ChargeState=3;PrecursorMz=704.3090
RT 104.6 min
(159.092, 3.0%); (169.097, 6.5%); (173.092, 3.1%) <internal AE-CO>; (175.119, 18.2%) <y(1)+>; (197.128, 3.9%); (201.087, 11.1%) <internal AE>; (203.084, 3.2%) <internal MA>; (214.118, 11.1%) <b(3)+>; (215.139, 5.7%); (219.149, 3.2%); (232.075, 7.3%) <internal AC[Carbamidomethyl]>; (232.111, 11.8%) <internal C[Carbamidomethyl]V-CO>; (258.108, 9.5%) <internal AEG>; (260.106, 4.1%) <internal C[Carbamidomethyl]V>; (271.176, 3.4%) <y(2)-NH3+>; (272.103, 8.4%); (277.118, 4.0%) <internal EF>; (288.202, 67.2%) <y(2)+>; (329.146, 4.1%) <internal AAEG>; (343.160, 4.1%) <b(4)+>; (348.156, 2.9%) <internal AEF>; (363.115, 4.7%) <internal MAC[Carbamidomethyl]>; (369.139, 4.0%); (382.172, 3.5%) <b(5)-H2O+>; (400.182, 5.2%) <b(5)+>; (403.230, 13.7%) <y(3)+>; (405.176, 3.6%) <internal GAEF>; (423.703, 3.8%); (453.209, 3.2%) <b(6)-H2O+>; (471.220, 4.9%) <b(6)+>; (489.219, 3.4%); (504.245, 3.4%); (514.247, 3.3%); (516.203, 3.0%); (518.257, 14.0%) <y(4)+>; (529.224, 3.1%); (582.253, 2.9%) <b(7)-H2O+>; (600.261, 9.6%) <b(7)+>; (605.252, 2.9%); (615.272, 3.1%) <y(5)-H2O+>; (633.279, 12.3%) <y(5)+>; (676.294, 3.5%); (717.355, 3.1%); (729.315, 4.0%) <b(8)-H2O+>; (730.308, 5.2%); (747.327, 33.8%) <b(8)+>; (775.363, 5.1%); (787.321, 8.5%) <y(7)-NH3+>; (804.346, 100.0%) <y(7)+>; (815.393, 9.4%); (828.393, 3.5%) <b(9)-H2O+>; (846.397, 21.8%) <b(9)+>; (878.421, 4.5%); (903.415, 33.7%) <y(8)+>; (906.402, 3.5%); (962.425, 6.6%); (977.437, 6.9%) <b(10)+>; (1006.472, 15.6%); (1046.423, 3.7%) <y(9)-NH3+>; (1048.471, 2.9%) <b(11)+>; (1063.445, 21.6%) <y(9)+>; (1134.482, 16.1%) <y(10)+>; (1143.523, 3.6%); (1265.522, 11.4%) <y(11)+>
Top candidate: AAAEGAEFVMAC[Carbamidomethyl]VGNDDDLR [almost certain, 99%]
Theoretical neutral mass: 2109.9096 Da
Error: -2.1 ppm
Bonds covered: 16 of 19
Protein: 6-phosphogluconate dehydrogenase domain protein (SPO0792, Q5LVB0)
Residues whose order the peaks leave open: G14-N15
Likely also present: VSIREDDM[Oxidation]VPSITDVHPSANWFER (4+), giving b(7)+ (815.393), b(8)+ (962.425), y(8)+ (1006.472), y(9)+ (1143.523)

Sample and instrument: Species listed for the study: Alteromonas macleodii and Ruegeria pomeroyi DSS-3. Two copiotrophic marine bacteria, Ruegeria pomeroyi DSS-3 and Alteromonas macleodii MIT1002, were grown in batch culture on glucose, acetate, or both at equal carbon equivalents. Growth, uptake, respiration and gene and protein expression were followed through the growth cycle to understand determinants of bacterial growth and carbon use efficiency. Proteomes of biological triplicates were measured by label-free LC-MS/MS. Experimental condition: strain: DSS-3; material: cells; medium: acetate. Peptides were produced with trypsin as the protease. The mass spectrometer was Orbitrap Fusion.